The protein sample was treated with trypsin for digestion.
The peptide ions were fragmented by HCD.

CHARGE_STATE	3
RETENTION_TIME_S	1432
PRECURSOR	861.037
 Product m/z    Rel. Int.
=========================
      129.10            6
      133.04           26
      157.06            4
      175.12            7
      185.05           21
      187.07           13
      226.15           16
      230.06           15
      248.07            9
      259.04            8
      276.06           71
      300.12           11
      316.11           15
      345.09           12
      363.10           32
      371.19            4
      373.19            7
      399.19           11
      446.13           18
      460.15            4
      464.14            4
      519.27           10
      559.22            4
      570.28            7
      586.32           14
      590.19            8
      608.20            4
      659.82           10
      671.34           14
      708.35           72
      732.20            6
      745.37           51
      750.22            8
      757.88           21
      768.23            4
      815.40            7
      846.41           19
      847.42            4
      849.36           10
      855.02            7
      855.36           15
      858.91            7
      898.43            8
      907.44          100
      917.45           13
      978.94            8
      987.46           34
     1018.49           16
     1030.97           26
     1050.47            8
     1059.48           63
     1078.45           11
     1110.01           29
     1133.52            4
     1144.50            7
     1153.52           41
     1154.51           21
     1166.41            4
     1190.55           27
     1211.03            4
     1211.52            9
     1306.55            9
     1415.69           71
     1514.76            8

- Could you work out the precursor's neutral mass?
  2580.089 Da, obtained as 3 × (m/z − 1.00728).

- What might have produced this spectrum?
  #1 C(+57.02)DSTGSC(+57.02)PSDVPKGDTATPEC(+57.02)ALR, near certain

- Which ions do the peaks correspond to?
  907.44 y17^2 | 708.35 y13^2 | 276.06 b2 | 1415.69 y13 | 1059.48 y20^2 | 745.37 y6 | 1153.52 y22^2 | 987.46 y18^2 | 363.10 b3 | 1110.01 y21^2 | 1190.55 y11 | 1030.97 y19^2 | 133.04 a1 | 757.88 y14^2 | 846.41 y7 | 446.13 b4-18 | 1018.49 y9 | 226.15 int. PK | 855.36 p-17^3 | 917.45 y8 | 345.09 b3-18 | 300.12 int. PSD | 399.19 int. PSDV | 659.82 y12^2 | 519.27 y4 | 248.07 a2 | 1211.52 y23^2 13C | 1050.47 y20-18^2 | 750.22 b7-18 | 590.19 b6-18 | 1514.76 y14 | 898.43 y17-18^2 | 978.94 y18-17^2 | 175.12 y1 | 858.91 y16^2 | 815.40 y15^2 | 1144.50 y22-18^2 | 570.28 int. PKGDTA | 855.02 p-18^3 | 373.19 y6^2 | 464.14 b4 | 768.23 b7 | 371.19 int. TATP | 460.15 int. C(+57.02)PSD | 1211.03 y23^2 | 1166.41 b11 | 1133.52 y10 | 608.20 b6

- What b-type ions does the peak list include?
  b2, b3, b4, b6, b7 and b11.

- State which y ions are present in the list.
  y1, y4, y6, y7, y8, y9, y10, y11, y12, y13, y14, y15, y16, y17, y18, y19, y20, y21, y22 and y23.

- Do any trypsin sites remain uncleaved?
  Count: 1. Location: after K13.